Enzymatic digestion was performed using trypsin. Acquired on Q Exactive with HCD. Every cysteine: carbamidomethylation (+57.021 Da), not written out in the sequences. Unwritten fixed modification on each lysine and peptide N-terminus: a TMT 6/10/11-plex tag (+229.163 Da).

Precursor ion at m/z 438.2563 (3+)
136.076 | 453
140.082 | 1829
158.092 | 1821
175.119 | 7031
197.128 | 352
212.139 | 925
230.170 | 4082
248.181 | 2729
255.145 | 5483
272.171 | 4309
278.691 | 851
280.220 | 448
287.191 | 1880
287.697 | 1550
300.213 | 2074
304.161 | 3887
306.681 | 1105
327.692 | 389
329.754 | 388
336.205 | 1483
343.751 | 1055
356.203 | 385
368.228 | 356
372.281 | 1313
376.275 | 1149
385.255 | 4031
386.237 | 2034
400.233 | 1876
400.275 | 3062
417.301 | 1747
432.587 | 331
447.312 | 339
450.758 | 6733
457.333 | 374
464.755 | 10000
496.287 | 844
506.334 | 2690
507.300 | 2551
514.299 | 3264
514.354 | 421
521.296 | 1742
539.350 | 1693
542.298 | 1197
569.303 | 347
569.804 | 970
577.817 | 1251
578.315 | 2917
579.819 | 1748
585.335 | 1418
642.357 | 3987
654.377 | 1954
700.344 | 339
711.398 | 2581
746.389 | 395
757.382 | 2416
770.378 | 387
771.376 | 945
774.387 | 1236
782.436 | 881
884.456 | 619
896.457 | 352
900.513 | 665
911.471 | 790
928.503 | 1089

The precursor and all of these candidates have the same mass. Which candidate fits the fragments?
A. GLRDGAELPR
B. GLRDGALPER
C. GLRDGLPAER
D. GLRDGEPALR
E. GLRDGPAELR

Choose A, GLRDGAELPR.

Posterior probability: 0.99
Matched peaks:
mz,ion
158.092,y1-NH3+
175.119,y1+
230.170,tag ion
255.145,y2-NH3+
272.171,y2+
278.691,b3++
287.191,b1+
327.692,b4-NH3++
336.205,b4++
356.203,b5-NH3++
368.228,y3-NH3+
372.281,a2+
385.255,y3+
400.233,b6++
400.275,b2+
464.755,b7++
496.287,y4-H2O+
514.299,y4+
521.296,b8++
539.350,b3-NH3+
585.335,y5+
642.357,y6+
654.377,b4-NH3+
711.398,b5-NH3+
757.382,y7+
782.436,b6-NH3+
896.457,y8-NH3+
900.513,a7+
911.471,b7-NH3+
928.503,b7+